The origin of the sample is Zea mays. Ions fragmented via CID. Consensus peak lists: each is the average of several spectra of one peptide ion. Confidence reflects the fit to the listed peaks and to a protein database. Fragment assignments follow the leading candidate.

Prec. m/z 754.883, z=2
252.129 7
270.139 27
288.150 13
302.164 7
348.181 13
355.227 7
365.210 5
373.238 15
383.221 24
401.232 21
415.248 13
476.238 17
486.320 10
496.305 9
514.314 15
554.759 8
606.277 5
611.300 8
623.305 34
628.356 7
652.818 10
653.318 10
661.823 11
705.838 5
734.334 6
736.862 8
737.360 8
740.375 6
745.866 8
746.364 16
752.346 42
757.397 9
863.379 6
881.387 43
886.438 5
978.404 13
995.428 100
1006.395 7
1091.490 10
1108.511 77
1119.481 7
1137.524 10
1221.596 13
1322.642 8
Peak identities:
348.181 → y(3)+ +NSK
476.238 → y(4)+ +Q
623.305 → y(5)+ +F
752.346 → y(6)+ +E
881.387 → y(7)+ +E
995.428 → y(8)+ +N
1108.511 → y(9)+ +L
554.759 → y(9)++
1221.596 → y(10)+ +I
611.300 → y(10)++
1322.642 → y(11)+ +T
661.823 → y(11)++
288.150 → b(3)+ +VST
401.232 → b(4)+ +I
514.314 → b(5)+ +L
628.356 → b(6)+ +N
757.397 → b(7)+ +E
886.438 → b(8)+ +E
606.277 → y(5)-NH3+
734.334 → y(6)-H2O+
863.379 → y(7)-H2O+
978.404 → y(8)-NH3+
1091.490 → y(9)-NH3+
652.818 → y(11)-H2O++
270.139 → b(3)-H2O+
383.221 → b(4)-H2O+
496.305 → b(5)-H2O+
740.375 → b(7)-NH3+
373.238 → a(4)+
486.320 → a(5)+
745.866 → precursor-H2O++
746.364 → precursor-NH3++
302.164 → int(STI)
415.248 → int(STIL)
653.318 → y(11)-H2O++ 13C
Match: VSTILNEEFQNSK
How sure: near certain, 99%
Chemical formula: C65H105N17O24
Intensity explained: 91%
Cleavages seen: 9 of 12